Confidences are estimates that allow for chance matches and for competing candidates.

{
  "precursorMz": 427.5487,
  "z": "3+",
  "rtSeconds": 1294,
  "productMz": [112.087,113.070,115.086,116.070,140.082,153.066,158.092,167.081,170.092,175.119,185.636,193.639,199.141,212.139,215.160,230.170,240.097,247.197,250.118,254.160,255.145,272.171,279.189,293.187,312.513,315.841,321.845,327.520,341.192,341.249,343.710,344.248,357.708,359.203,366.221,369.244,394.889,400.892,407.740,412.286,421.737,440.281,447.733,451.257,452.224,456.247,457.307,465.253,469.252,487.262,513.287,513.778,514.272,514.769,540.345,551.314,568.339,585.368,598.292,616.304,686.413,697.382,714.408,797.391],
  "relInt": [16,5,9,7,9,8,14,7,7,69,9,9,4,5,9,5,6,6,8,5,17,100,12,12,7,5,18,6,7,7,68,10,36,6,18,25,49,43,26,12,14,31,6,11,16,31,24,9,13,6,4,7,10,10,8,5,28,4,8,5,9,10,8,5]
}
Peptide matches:
1. [+229.1629]-RAQEQS[+79.9663]PR, 0.99
PTMs: a TMT 6/10/11-plex tag on the N-terminus and phosphorylation on S6
Mass error: +0.4 ppm
Bonds covered: 7 of 7
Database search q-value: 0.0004
From protein: Cytokine-like nuclear factor N-PAC (GLYR1, Q49A26)
Protein positions: 162-169
Organism: Homo sapiens
Observed mass: 1279.624 Da
Fragment assignments:
112.09,imm. R-NH3
158.09,y1-NH3
175.12,y1
193.64,b1²⁺
230.17,cleaved tag
254.16,y2-H2O
255.15,y2-NH3
272.17,y2
293.19,b3²⁺
341.19,y3-H3PO4
357.71,b4²⁺
394.89,precursor-H3PO4³⁺
421.74,b5²⁺
440.28,b2-NH3
456.25,b6-H3PO4²⁺
457.31,b2
469.25,y4-H3PO4
568.34,b3-NH3
585.37,b3
598.29,y5-H3PO4
686.41,a4
697.38,b4-NH3
714.41,b4
797.39,y7-H3PO4

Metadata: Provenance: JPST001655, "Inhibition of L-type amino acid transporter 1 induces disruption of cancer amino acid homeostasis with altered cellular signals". In terms of species, the sample is from Homo sapiens. Sample details: material: biliary tract cancer cells; strain: KKU-100; time: 15 min; extract: Fe(III)-IMAC phosphopeptide enrichment. Protease used: trypsin. Data acquired on Q Exactive.